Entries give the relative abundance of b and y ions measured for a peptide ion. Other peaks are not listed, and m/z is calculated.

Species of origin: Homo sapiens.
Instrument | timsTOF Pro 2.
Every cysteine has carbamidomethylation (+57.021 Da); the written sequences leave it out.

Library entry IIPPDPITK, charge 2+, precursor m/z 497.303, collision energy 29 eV
• 227.175   28 b2
• 248.160   19 y2
• 361.245   7 y3
• 458.297   72 y4
• 573.324   39 y5
• 670.377   100 y6
• 767.430   100 y7

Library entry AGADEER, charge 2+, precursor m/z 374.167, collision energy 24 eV
• 304.162   44 y2
• 315.130   8 b4
• 433.204   44 y3
• 548.231   48 y4
• 619.268   47 y5
• 676.290   100 y6

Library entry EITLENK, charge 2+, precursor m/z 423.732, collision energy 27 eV
• 243.134   77 b2
• 261.156   57 y2
• 344.182   32 b3
• 390.198   100 y3
• 457.266   9 b4
• 503.282   85 y4
• 586.308   15 b5
• 604.330   77 y5
• 700.351   18 b6
• 717.414   26 y6

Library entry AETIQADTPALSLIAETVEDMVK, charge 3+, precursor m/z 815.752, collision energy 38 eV
• 302.135   25 b3
• 377.222   48 y3
• 415.219   71 b4
• 543.277   42 b5
• 621.291   23 y5
• 720.360   58 y6
• 821.407   88 y7
• 950.450   21 y8
• 998.479   52 b10
• 1021.487   100 y9

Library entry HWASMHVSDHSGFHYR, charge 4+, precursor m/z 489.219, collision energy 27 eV
• 324.146   35 b2
• 340.169   35 y5++
• 395.183   65 b3
• 452.215   69 y7++
• 475.241   68 y3
• 482.215   78 b4
• 509.728   49 y8++
• 526.224   65 b9++
• 553.244   75 y9++
• 602.778   100 y10++
• 613.255   75 b5
• 622.310   65 y4
• 671.308   40 y11++
• 679.331   37 y5
• 766.363   16 y6
• 903.422   15 y7

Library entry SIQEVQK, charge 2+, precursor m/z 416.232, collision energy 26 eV
• 275.171   45 y2
• 329.182   15 b3
• 374.240   60 y3
• 458.225   5 b4
• 503.282   69 y4
• 557.293   10 b5
• 631.341   100 y5
• 685.352   5 b6
• 744.425   20 y6

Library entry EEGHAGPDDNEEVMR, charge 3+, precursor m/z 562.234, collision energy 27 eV
• 259.092   32 b2
• 306.159   40 y2
• 389.182   28 y6++
• 405.228   71 y3
• 453.173   18 b4
• 524.210   6 b5
• 534.270   100 y4
• 552.735   40 y9++
• 576.215   33 b11++
• 581.231   34 b6
• 581.246   42 y10++
• 663.313   77 y5
• 685.294   6 y12++
• 713.804   33 y13++
• 777.356   16 y6
• 778.326   22 y14++
• 793.311   6 b8
• 892.383   31 y7
• 908.338   6 b9
• 1022.381   17 b10

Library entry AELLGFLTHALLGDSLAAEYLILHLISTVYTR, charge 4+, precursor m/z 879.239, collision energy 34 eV
• 314.171   18 b3
• 427.255   32 b4
• 439.230   9 y3
• 484.277   41 b5
• 527.290   28 b10++
• 538.298   18 y4
• 583.832   65 b11++
• 640.374   46 b12++
• 714.932   34 y12++
• 726.378   20 y6
• 769.914   28 b15++
• 839.462   20 y7
• 860.985   10 y14++
• 861.975   35 b17++
• 896.504   100 y15++
• 897.493   20 b18++
• 932.022   9 y16++
• 982.536   10 b9
• 1032.080   19 y18++
• 1118.105   27 y20++
• 1174.647   11 y21++

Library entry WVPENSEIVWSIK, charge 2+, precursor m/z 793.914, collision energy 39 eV
• 260.197   19 y2
• 286.155   28 b2
• 347.229   43 y3
• 512.250   38 b4
• 533.308   100 y4
• 632.377   26 y5
• 745.461   29 y6
• 842.368   6 b7
• 874.503   14 y7
• 955.452   13 b8
• 961.535   15 y8
• 1075.578   23 y9
• 1204.621   7 y10
• 1301.674   23 y11

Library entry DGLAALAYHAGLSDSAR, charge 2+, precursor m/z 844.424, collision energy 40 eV
• 286.140   40 b3
• 333.188   41 y3
• 357.177   69 b4
• 428.214   83 b5
• 448.215   40 y4
• 535.247   97 y5
• 541.298   76 b6
• 612.335   40 b7
• 705.353   50 y7
• 775.398   24 b8
• 776.390   100 y8
• 912.457   22 b9
• 913.449   43 y9
• 983.495   74 b10
• 1076.512   88 y10
• 1147.549   19 y11
• 1260.633   22 y12